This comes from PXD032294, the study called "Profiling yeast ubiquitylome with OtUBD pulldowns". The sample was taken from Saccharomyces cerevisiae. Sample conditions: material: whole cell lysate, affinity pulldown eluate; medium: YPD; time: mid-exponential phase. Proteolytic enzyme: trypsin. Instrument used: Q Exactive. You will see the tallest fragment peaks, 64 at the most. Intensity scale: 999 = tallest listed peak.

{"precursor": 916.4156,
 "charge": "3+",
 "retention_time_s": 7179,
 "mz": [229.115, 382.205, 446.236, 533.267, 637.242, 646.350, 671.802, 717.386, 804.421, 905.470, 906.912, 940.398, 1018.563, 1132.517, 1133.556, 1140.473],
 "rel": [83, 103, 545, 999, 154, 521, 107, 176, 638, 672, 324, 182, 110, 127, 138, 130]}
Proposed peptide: ADQGPQDEVEATQMNDLTSAISPSSR
ID confidence: fairly confident
Modified residues: none
Calculated monoisotopic mass: 2746.2352 Da
Mass error: -3.7 ppm
Backbone bonds with an ion: 9 of 25
Organism: Saccharomyces cerevisiae
Residues the ladder does not order: A1-V9, E10-A11, T12-D16, P23-R26
Interpreted peaks:
- 446.236: y4
- 533.267: y5
- 646.350: y6
- 717.386: y7
- 804.421: y8
- 905.470: y9
- 940.398: b9
- 1018.563: y10
- 1140.473: b11